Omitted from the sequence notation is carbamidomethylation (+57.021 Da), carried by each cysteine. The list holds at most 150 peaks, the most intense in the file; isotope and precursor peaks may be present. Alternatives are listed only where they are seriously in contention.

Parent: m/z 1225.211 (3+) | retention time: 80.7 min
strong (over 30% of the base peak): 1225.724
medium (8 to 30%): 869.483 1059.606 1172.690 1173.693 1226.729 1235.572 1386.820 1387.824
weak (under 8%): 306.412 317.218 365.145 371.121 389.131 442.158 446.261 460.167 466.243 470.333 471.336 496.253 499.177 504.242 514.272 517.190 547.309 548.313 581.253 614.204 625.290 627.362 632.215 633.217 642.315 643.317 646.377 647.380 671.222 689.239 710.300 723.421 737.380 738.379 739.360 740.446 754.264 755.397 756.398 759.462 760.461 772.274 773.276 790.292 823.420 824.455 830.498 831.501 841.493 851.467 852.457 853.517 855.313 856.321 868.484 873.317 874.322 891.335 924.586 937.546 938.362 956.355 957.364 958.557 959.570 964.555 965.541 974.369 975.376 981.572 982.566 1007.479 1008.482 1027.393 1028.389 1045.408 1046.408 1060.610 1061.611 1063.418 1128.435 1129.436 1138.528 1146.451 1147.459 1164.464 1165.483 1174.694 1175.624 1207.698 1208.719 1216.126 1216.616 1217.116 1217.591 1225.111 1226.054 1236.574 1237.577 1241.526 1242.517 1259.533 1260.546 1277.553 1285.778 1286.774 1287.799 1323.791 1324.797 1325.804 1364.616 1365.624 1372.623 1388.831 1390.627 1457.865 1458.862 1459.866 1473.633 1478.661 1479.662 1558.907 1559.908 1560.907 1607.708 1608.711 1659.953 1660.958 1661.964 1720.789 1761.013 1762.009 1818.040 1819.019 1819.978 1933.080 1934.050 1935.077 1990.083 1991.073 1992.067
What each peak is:
466.243  y3
710.300  y5
1007.479  y8
504.242  y8^2+
1138.528  y9
1235.572  y10
1364.616  y11
1478.661  y12
1607.708  y13
1720.789  y14
1008.482  y8 isotope
1236.574  y10 isotope
1237.577  y10 2nd isotope
1365.624  y11 isotope
1479.662  y12 isotope
1608.711  y13 isotope
Proposed sequence: EMTPNTTFYNQYVSNYLENEPMPSIEDQYR 60%
Precursor neutral mass: 3672.611 Da
Apparently also in the isolation window: TGDDAGDGTTTATILTQAIVTEGLK (2+), giving y3 317.218, b4 389.131, y4 446.261, b5 460.167, b6 517.190, y5 547.309, b7 632.215, y6 646.377, b8 689.239, y7 759.462, y8 830.498, b10 891.335, y9 958.557, y10 1059.606, b12 1063.418, b13 1164.464, y11 1172.690, b14 1277.553, y12 1285.778, y13 1386.820, b15 1390.627, y14 1457.865, y15 1558.907, y16 1659.953, y17 1761.013, y20 1990.083

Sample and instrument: This sample is of Segatella baroniae B14 origin. Sample conditions: strain: B14; material: cells; medium: M2-B. Proteolysis: trypsin. Instrument: Q Exactive HF (fragmentation by HCD).